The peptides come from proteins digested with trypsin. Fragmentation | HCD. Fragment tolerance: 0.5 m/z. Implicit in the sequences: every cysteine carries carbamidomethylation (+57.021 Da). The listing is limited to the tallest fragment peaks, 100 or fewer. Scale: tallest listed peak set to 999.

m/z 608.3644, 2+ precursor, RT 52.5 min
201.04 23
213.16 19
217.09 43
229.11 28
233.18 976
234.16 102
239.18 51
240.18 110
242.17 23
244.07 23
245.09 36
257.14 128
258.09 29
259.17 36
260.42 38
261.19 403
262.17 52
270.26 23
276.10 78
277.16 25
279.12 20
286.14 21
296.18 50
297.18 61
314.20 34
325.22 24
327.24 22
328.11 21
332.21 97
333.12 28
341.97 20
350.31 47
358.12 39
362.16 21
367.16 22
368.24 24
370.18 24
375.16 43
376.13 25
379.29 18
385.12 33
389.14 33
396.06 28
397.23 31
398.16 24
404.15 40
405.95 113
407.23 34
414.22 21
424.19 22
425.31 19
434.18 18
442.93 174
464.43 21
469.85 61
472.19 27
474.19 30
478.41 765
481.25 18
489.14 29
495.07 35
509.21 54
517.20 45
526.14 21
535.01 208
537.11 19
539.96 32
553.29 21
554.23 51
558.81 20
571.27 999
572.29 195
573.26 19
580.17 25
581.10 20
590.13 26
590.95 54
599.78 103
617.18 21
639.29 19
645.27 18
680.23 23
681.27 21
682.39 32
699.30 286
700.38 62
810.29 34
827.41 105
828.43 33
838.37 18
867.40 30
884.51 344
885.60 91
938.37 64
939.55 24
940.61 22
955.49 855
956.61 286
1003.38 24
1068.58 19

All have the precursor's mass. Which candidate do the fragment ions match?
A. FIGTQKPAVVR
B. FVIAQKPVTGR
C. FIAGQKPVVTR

C - FIAGQKPVVTR. Count the b and y ions that match: 6 for A, 3 for B and 21 for C.

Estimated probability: 99%
Fragment assignments: 571.27 = y5 | 233.18 = a2 | 955.49 = y9 | 478.41 = y9++ | 261.19 = b2 | 884.51 = y8 | 956.61 = y9 M+1 | 699.30 = y6 | 535.01 = y10++ | 572.29 = y5 M+1 | 442.93 = y8++ | 827.41 = y7 | 332.21 = b3 | 885.60 = y8 M+1 | 276.10 = y2 | 700.38 = y6 M+1 | 554.23 = y5-NH3 | 517.20 = b5 | 375.16 = y3 | 358.12 = y3-NH3 | 314.20 = b3-H2O | 828.43 = y7 M+1 | 389.14 = b4 | 682.39 = y6-NH3 | 867.40 = y8-NH3 | 474.19 = y4 | 553.29 = y5-H2O | 645.27 = b6